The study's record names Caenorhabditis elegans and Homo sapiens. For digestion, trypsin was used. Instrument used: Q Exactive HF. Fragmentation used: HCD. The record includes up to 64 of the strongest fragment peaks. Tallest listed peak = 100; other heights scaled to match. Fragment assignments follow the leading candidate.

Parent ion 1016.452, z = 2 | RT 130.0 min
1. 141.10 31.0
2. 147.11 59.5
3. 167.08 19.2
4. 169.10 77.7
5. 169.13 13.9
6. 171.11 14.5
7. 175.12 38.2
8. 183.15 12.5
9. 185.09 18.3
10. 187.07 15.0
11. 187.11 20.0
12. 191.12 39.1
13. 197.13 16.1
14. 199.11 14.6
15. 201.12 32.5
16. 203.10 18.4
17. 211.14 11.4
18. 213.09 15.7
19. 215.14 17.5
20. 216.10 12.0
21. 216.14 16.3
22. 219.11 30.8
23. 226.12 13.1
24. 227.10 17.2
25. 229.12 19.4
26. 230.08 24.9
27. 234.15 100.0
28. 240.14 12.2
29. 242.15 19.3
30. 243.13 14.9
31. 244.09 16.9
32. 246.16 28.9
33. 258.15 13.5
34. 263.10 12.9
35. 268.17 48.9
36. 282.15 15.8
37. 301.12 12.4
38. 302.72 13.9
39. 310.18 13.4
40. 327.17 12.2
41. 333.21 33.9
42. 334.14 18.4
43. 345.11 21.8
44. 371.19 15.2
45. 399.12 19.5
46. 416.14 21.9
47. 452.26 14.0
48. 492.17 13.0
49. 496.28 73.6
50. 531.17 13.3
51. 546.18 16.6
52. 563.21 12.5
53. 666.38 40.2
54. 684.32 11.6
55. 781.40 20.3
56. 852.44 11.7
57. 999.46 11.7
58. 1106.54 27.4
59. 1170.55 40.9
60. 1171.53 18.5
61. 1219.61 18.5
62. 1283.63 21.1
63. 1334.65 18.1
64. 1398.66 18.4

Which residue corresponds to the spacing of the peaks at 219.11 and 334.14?
The step is 115.03; aspartate (D) has residue mass 115.03 and matches it.

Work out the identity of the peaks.
y1 = 147.11, y2 = 234.15, y3 = 333.21, y4 = 496.28, y6 = 666.38, y7 = 781.40, y8 = 852.44, y11 = 1170.55, y12 = 1283.63, y13 = 1398.66, b2 = 219.11, b3 = 334.14, b5 = 563.21, y2-H2O = 216.14, y11-CH4SO = 1106.54, y13-CH4SO = 1334.65, b5-NH3 = 546.18, a2 = 191.12, int(ADG) = 244.09, int(NDA) = 301.12, int(DND) = 345.11, int(DNDA) = 416.14, int(FDND) = 492.17

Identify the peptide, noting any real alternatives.
AFDNDADLGNM[Oxidation]ADGLYVSK 0.99